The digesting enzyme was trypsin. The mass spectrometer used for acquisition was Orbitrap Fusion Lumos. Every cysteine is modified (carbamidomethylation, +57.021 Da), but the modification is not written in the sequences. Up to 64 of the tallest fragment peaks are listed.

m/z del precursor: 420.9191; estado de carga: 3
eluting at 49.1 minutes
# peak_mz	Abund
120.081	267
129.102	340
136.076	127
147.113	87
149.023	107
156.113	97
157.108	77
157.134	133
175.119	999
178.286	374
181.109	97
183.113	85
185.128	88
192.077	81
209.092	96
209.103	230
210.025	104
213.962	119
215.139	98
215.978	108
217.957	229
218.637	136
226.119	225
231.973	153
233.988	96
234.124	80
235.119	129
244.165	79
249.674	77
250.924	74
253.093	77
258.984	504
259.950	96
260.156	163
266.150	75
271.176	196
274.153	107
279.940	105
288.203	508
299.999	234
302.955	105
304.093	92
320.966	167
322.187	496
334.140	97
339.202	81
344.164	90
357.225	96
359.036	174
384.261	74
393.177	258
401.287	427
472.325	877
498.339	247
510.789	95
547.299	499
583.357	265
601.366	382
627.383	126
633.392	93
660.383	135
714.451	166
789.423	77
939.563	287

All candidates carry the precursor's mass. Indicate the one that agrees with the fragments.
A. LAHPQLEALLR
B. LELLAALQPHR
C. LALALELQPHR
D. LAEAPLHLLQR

A. The matched b and y ions number 13 for A, 1 for B, 2 for C and 2 for D.

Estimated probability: 99%
Peak assignments: y1 = 175.119 | y2 = 288.203 | y3 = 401.287 | y4 = 472.325 | y5 = 601.366 | y6 = 714.451 | y8 = 939.563 | b2 = 185.128 | b3 = 322.187 | b5 = 547.299 | b5^2+ = 274.153 | b6 = 660.383 | b7 = 789.423 | y1-18 = 157.108 | y2-17 = 271.176 | y3-17 = 384.261 | y5-18 = 583.357 | a2 = 157.134 | int. AH-28 = 181.109 | int. AH = 209.103 | int. PQ = 226.119 | int. HP = 235.119 | int. PQL = 339.202